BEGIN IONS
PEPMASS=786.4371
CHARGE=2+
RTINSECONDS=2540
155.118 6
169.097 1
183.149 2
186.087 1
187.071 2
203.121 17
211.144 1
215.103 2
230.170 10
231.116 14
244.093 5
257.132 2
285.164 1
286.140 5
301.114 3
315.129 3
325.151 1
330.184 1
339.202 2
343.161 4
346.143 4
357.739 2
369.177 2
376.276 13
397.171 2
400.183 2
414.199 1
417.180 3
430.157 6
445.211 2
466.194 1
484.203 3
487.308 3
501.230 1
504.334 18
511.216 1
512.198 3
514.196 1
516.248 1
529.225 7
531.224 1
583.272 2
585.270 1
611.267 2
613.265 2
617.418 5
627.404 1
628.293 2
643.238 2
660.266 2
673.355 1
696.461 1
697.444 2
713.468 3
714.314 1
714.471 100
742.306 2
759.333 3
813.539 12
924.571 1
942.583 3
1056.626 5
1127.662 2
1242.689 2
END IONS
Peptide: VMVDANEVPIQK(tmt)
Conf.: 99%
Alternatives: none found
Chemical formula: C66[13C]4H119N16[15N]O21S; Calculated mass: 1570.8592 Da; Mass error: +0.3 ppm; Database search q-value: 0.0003; Organism: Mus musculus; Observed mass: 1570.860 Da; Order taken from the database: V1-M2
Peaks accounted for:
internal PI-CO	183.149
internal AN	186.087
internal DA	187.071
a2	203.121
internal PI	211.144
internal VD	215.103
tag ion	230.170
b2	231.116
internal NE	244.093
internal VDA	286.140
internal DAN	301.114
internal ANE	315.129
internal NEV-H2O	325.151
b3	330.184
internal PIQ	339.202
internal NEV	343.161
internal MVD	346.143
y1	376.276
internal VDAN	400.183
internal ANEV	414.199
internal MVDA	417.180
internal DANE	430.157
b4	445.211
y2-NH3	487.308
y2	504.334
b5	516.248
b6-NH3	613.265
y3	617.418
y4-H2O	696.461
y4-NH3	697.444
y4	714.471
b7-NH3	742.306
b7	759.333
y5	813.539
y6-H2O	924.571
y6	942.583
y7	1056.626
y8	1127.662
y9	1242.689

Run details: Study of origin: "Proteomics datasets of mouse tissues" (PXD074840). Species of origin: Mus musculus. Experimental condition: strain: C57BL/6N; sex: male and female mixed in TMT set. The proteins underwent trypsin digestion. Setup: Orbitrap Exploris 240, HCD.